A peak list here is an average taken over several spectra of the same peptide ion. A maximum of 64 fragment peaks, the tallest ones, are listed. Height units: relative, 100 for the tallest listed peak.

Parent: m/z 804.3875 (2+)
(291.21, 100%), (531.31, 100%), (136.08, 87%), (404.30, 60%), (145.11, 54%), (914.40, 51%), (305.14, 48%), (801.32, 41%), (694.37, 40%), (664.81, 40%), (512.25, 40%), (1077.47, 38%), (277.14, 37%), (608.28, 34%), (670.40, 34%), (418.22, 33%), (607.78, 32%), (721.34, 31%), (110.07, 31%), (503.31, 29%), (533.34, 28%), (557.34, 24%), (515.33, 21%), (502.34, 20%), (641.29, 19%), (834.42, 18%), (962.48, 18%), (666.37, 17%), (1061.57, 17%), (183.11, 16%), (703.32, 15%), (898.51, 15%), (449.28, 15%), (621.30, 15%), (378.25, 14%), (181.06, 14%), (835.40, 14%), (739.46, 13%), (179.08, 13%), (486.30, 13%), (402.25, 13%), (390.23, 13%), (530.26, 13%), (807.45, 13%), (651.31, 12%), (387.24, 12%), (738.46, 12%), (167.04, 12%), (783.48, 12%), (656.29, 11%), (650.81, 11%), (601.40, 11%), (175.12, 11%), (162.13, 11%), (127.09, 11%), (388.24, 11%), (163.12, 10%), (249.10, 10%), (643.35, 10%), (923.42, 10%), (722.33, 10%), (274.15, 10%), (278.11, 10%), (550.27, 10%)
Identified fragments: b3 (531.31), Imm-Y (136.08), intact tag (145.11), y7 (914.40), b1 (305.14), y6 (801.32), b4 (694.37), y4 (512.25), y8 (1077.47), a1 (277.14), b2 (418.22), a3 (503.31), y5 (641.29), a4 (666.37), a2 (390.23), b5 (807.45), y1 (175.12), LYIC[+57.0215] internal (550.27)
Sequence: [+144.1021]-C[+57.0215]LLYIC[+57.0215]ESSYR
Conf.: secure, 99%
Not ruled out: n/a
Elemental formula: C67[13C]3H110N17[15N]O21S2
Matched intensity: 43%
Order not fixed by the main ion series: S8-Y10

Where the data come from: The sample originates from Plasmodium falciparum. Precursors were fragmented using HCD.